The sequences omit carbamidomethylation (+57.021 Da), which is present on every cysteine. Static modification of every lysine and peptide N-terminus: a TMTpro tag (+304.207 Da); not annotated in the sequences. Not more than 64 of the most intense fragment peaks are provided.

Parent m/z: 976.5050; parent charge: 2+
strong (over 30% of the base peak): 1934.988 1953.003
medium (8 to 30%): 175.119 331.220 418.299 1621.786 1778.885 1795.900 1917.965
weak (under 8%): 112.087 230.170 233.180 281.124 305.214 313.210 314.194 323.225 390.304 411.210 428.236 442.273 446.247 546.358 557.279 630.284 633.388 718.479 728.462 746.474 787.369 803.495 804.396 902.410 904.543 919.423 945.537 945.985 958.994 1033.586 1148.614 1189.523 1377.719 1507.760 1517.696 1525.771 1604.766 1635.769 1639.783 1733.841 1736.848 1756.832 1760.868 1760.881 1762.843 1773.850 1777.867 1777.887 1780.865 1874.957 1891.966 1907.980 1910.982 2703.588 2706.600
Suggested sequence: LQSIGTEN[+0.9840]TEENRR
ID confidence: confident
Mods: deamidation on N8
Calculated mass: 1950.9931 Da
Intensity explained: 34%
Backbone bonds with an ion: 10 of 13
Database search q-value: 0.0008
Taxon: Python bivittatus
Observed mass: 1950.995 Da
Residues the ladder does not order: T9-N12
Ion assignments:
- imm R-NH3, 112.087
- y1, 175.119
- cleaved tag, 305.214
- y2-H2O, 313.210
- y2-NH3, 314.194
- y2, 331.220
- a1, 390.304
- b1, 418.299
- y3-NH3, 428.236
- b2, 546.358
- y4-NH3, 557.279
- b3, 633.388
- a4, 718.479
- b4-H2O, 728.462
- b4, 746.474
- y6-NH3, 787.369
- b5, 803.495
- y6, 804.396
- b6, 904.543
- y7, 919.423
- b7, 1033.586
- b8, 1148.614
- y13-NH3, 1517.696
- b12-NH3, 1604.766
- b12, 1621.786
- b13-NH3, 1760.868
- b13, 1777.887
- b13 M+1, 1778.885

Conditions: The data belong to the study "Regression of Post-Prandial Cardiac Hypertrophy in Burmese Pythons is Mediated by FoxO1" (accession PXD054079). Material from Python bivittatus was analysed. Conditions of this sample: material: heart ventricle tissue; mixed: pooled feeding timepoints (TMT multiplex). The protease here was trypsin. Note that the instrument was Q Exactive HF-X. Charge deconvolution was applied to those fragments whose charge was readable.